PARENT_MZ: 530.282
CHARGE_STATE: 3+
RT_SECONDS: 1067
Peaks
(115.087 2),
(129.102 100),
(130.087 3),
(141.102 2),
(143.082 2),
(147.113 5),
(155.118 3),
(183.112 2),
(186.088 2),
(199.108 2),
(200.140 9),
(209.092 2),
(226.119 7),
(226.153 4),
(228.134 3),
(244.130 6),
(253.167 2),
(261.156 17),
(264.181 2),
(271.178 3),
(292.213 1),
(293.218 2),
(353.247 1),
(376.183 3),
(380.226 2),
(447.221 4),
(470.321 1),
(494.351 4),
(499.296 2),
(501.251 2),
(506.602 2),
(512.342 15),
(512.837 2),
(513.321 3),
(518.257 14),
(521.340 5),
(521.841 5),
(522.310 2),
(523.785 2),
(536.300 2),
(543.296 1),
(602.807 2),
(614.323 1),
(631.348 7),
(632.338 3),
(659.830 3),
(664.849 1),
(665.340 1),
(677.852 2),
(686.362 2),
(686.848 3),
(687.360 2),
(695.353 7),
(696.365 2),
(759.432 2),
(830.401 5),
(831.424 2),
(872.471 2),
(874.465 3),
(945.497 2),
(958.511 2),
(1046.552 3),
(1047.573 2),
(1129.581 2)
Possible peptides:
#1 AKANGTTADKIAADNK (confidence 99%)
Mods: none | Chemical formula: C65H113N21O25 | Matched intensity: 71% | Bonds covered: 14 of 15 | Measured neutral mass: 1587.824 Da
Peaks accounted for: [(129.102, "y1-H2O"), (130.087, "y1-NH3"), (147.113, "y1"), (183.112, "b2-NH3"), (200.140, "b2"), (244.130, "y2-NH3"), (253.167, "b3-H2O"), (261.156, "y2"), (271.178, "b3"), (376.183, "y3"), (380.226, "y7²⁺"), (447.221, "y4"), (506.602, "y15³⁺"), (518.257, "y5"), (523.785, "y10²⁺"), (536.300, "b11²⁺"), (543.296, "b6"), (602.807, "y12²⁺"), (614.323, "y6-NH3"), (631.348, "y6"), (659.830, "y13²⁺"), (664.849, "b14²⁺"), (686.848, "y14-NH3²⁺"), (695.353, "y14²⁺"), (759.432, "y7"), (830.401, "b9"), (874.465, "y8"), (945.497, "y9"), (958.511, "b10"), (1046.552, "y10"), (1129.581, "y11-H2O")]

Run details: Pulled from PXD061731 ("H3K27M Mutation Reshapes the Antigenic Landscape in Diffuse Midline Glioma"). Species sampled: Homo sapiens. The study asks how the H3K27M histone mutation shapes HLA class I peptide presentation in paediatric diffuse midline glioma. Patient-derived H3K27M-mutant cell lines and isogenic lines with the mutant allele knocked out were profiled by immunopeptidomics, basal and after IFN-gamma stimulation. This subset holds the untreated BT245 parental and knockout samples, each as two acetonitrile fraction pools. The sample: strain: BT245; material: cells; genotype: H3K27M mutant (parental); health: diffuse midline glioma, H3K27-altered; treatment: untreated; medium: tumour stem medium; extract: HLA class I immunoprecipitation (W6/32). Was there a digestion step? No, the peptides were measured without protease treatment. The mass spectrometer used was Orbitrap Exploris 480, with HCD as the fragmentation method.